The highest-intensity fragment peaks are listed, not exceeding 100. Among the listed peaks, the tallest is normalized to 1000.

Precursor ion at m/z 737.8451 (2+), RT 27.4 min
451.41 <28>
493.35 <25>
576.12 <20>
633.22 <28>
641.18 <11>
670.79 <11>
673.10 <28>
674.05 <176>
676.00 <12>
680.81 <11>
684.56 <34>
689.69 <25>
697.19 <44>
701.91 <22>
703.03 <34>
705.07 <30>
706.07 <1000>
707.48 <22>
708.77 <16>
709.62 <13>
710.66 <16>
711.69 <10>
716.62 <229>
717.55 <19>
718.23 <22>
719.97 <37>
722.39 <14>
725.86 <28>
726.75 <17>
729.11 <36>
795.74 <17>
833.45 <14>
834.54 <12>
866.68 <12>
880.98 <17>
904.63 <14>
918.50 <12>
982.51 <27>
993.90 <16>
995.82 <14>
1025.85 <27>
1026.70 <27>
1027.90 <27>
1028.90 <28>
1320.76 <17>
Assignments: y4 at 493.35 | b5 at 982.51 | precursor-18^2 at 729.11
Putative IDs:
1. [TMTpro]-QTWM[Oxidation]DNM[Oxidation]GR - 90%
Modified residues: a TMTpro tag on the N-terminus, oxidation on M4 and oxidation on M7
Chemical formula: C54[13C]7H96N16[15N]2O20S2
Error: +6.2 ppm
Explained intensity: 4%
Backbone bonds with an ion: 1 of 8
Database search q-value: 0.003
From protein: DNA topoisomerase 2-alpha (TOP2A, P11388)
Protein positions: 192-200
Species: Homo sapiens
Neutral mass: 1473.676 Da
Stretches of unproven order: Q1-D5, N6-R9

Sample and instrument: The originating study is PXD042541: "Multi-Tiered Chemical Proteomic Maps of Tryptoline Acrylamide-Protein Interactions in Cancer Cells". Derived from Homo sapiens. Sample details: strain: Ramos; material: cells. Digestion was done with trypsin. The fragments were produced by CID. Fragment tolerance: 0.5 m/z.